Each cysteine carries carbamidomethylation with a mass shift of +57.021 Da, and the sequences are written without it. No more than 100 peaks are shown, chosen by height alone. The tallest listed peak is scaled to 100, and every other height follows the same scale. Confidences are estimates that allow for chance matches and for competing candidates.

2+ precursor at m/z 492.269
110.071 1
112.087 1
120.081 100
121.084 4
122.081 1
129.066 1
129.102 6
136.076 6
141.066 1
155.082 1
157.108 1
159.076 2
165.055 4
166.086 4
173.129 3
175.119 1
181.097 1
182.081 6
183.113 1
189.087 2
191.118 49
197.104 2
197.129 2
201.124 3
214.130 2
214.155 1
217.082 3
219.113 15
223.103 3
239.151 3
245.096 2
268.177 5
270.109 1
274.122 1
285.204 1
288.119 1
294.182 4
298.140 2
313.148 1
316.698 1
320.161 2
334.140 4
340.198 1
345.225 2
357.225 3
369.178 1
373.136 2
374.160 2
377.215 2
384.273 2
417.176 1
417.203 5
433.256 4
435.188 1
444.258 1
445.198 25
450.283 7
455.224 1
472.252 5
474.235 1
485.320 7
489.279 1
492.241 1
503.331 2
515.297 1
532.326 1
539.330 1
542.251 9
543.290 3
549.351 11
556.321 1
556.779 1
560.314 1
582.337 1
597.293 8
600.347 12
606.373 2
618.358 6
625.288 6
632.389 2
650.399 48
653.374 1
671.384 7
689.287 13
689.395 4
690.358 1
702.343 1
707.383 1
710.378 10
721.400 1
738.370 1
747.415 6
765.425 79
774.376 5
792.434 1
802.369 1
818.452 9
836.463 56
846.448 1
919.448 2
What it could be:
#1 FADTVRKF: 99%
PTMs: none
Elemental formula: C46H70N12O12
Bonds covered: 7 of 7
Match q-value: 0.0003
Residues the ladder does not order: none
Marked peaks: 112.09 -> imm. R-NH3, 120.08 -> imm. F, 121.08 -> imm. F isotope, 166.09 -> y1, 173.13 -> internal-TV-CO, 183.11 -> internal-TV-H2O, 189.09 -> internal-DT-CO, 191.12 -> a2, 201.12 -> internal-TV, 217.08 -> internal-DT, 219.11 -> b2, 270.11 -> internal-ADT-H2O, 285.20 -> internal-RK, 288.12 -> internal-ADT, 294.18 -> y2, 316.70 -> y5-H2O++, 334.14 -> b3, 357.23 -> internal-TVR, 384.27 -> internal-VRK, 417.18 -> b4-H2O, 433.26 -> y3-NH3, 435.19 -> b4, 450.28 -> y3, 472.25 -> internal-DTVR, 485.32 -> internal-TVRK, 532.33 -> y4-NH3, 549.35 -> y4, 632.39 -> y5-H2O, 650.40 -> y5, 690.36 -> b6, 747.42 -> y6-H2O, 765.43 -> y6, 818.45 -> b7, 836.46 -> y7

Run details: Sample origin: Caenorhabditis elegans. The sample: strain: syp-4::ha(ie29); gfp::cosa-1(meIs8); genotype: HA-tagged SYP-4, GFP-tagged COSA-1; material: meiotic nuclei from germline; time: young adult (48 hours after L1); medium: peptone-enriched nematode growth medium with E. coli OP50; treatment: bait: anti-HA antibody (SYP-4::HA); extract: anti-HA immunoprecipitation, in-gel digestion. The proteins were cleaved with chymotrypsin.